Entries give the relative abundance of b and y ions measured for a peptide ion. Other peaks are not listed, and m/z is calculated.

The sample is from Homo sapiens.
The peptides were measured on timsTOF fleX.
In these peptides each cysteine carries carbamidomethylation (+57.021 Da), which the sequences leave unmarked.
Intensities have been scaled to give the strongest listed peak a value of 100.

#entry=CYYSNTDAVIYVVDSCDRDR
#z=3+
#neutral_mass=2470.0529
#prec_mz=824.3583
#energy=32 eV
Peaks
324.101/85.3 (b2)
446.247/58.9 (y3)
487.165/93.7 (b3)
574.197/81.1 (b4)
688.240/9.5 (b5)
721.305/44.2 (y5)
784.380/83.2 (y13^2)
808.337/43.2 (y6)
892.418/88.4 (y15^2)
949.439/45.3 (y16^2)
992.955/77.9 (y17^2)
1074.487/100.0 (y18^2)
1156.018/12.6 (y19^2)
//

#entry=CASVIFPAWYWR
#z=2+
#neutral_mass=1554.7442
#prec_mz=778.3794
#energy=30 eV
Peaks
319.107/49.1 (b3)
418.175/82.1 (b4)
531.260/49.1 (b5)
678.328/44.7 (b6)
710.341/17.0 (y4)
846.418/48.2 (b8)
878.431/100.0 (y6)
1025.499/8.0 (y7)
1032.497/32.2 (b9)
1138.583/31.2 (y8)
1237.652/49.1 (y9)
//

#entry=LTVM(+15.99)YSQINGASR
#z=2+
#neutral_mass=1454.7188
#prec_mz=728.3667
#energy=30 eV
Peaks
617.337/100.0 (y6)
745.395/45.5 (y7)
832.427/75.0 (y8)
839.397/12.5 (b7)
952.481/72.7 (b8)
995.490/64.8 (y9)
1066.524/10.2 (b9)
1241.594/54.5 (y11)
//

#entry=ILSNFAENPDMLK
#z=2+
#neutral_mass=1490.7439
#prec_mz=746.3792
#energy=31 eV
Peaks
575.319/47.3 (b5)
603.317/85.0 (y5)
646.356/45.2 (b6)
717.360/100.0 (y6)
775.398/33.3 (b7)
846.403/60.2 (y7)
889.441/57.0 (b8)
917.440/67.7 (y8)
1064.508/49.5 (y9)
1178.551/76.4 (y10)
1265.583/66.7 (y11)
//

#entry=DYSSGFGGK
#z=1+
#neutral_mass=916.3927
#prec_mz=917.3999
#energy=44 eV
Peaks
261.156/57.1 (y3)
408.224/45.4 (y4)
465.246/42.0 (y5)
510.183/58.8 (b5)
552.278/46.2 (y6)
639.310/53.8 (y7)
714.273/93.3 (b7)
771.294/44.5 (b8)
802.373/100.0 (y8)
//

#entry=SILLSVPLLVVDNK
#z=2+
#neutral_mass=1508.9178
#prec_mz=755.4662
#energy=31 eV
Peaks
314.207/56.8 (b3)
376.183/53.2 (y3)
427.292/6.5 (b4)
475.251/90.6 (y4)
514.324/46.8 (b5)
574.320/56.1 (y5)
613.392/100.0 (b6)
710.445/46.0 (b7)
897.540/66.9 (y8)
996.609/54.0 (y9)
1035.681/7.2 (b10)
1083.641/61.1 (y10)
1196.725/51.8 (y11)
1249.777/10.8 (b12)
1309.809/48.2 (y12)
//

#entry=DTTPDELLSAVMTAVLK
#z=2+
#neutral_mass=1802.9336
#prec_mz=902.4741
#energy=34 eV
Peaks
430.302/66.7 (y4)
530.209/83.9 (b5)
531.350/100.0 (y5)
659.252/58.0 (b6)
662.391/38.3 (y6)
761.459/24.7 (y7)
772.336/79.0 (b7)
832.496/72.9 (y8)
885.420/60.5 (b8)
919.528/38.3 (y9)
972.452/43.2 (b9)
1032.612/39.5 (y10)
1043.489/91.4 (b10)
1273.598/32.1 (b12)
1274.739/11.1 (y12)
1486.819/33.3 (y14)
//

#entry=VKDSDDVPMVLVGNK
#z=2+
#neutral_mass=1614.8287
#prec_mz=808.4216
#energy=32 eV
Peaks
545.257/100.0 (b5)
629.398/75.4 (y6)
660.284/26.4 (b6)
759.352/73.6 (b7)
857.491/37.3 (y8)
956.560/43.6 (y9)
1086.514/50.0 (b10)
1186.614/63.6 (y11)
1273.646/23.6 (y12)
//

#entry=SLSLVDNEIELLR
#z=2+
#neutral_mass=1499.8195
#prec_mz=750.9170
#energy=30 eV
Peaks
288.155/12.2 (b3)
288.203/92.2 (y2)
401.239/62.2 (b4)
401.287/100.0 (y3)
500.308/88.9 (b5)
530.330/52.2 (y4)
615.335/64.5 (b6)
643.414/97.8 (y5)
772.456/57.8 (y6)
886.499/53.3 (y7)
971.504/53.3 (b9)
1001.526/81.1 (y8)
1100.547/54.4 (b10)
1100.595/76.7 (y9)
1300.711/36.7 (y11)
1326.715/14.4 (b12)
//

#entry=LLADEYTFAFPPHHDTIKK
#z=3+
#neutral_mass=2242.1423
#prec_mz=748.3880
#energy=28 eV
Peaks
227.175/33.3 (b2)
298.213/58.6 (b3)
610.333/48.7 (y10^2)
751.869/15.3 (b13^2)
973.476/50.7 (y16^2)
1008.994/100.0 (y17^2)
1065.536/50.7 (y18^2)
//

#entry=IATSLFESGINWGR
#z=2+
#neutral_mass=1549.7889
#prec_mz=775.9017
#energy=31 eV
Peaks
232.140/100.0 (y2)
373.208/54.6 (b4)
418.220/52.9 (y3)
486.292/43.7 (b5)
532.263/81.5 (y4)
633.361/68.1 (b6)
645.347/55.5 (y5)
702.368/84.9 (y6)
762.403/20.2 (b7)
789.400/84.9 (y7)
849.435/58.0 (b8)
906.457/41.2 (b9)
918.443/38.6 (y8)
1019.541/21.0 (b10)
1065.511/64.7 (y9)
1178.595/49.6 (y10)
1265.627/48.7 (y11)
1319.663/26.9 (b12)
//

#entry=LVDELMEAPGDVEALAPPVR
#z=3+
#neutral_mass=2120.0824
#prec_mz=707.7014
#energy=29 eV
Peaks
234.650/46.7 (y4^2)
362.229/26.2 (y7^2)
371.240/22.0 (y3)
457.229/13.9 (b4)
468.293/100.0 (y4)
539.330/53.3 (y5)
570.313/22.8 (b5)
610.835/27.0 (y12^2)
646.354/25.5 (y13^2)
652.414/45.2 (y6)
701.354/32.8 (b6)
710.875/23.9 (y14^2)
723.451/34.4 (y7)
776.395/30.5 (y15^2)
830.396/29.0 (b7)
852.494/18.2 (y8)
901.434/25.9 (b8)
951.562/13.9 (y9)
954.972/22.8 (y18^2)
1123.611/12.7 (y11)
1170.535/10.4 (b11)
1269.603/13.5 (b12)
//

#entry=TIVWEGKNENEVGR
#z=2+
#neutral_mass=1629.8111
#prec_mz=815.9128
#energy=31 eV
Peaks
574.294/100.0 (y5)
814.446/77.6 (b7)
817.380/86.6 (y7)
945.475/79.1 (y8)
1002.496/34.3 (y9)
1131.539/50.7 (y10)
//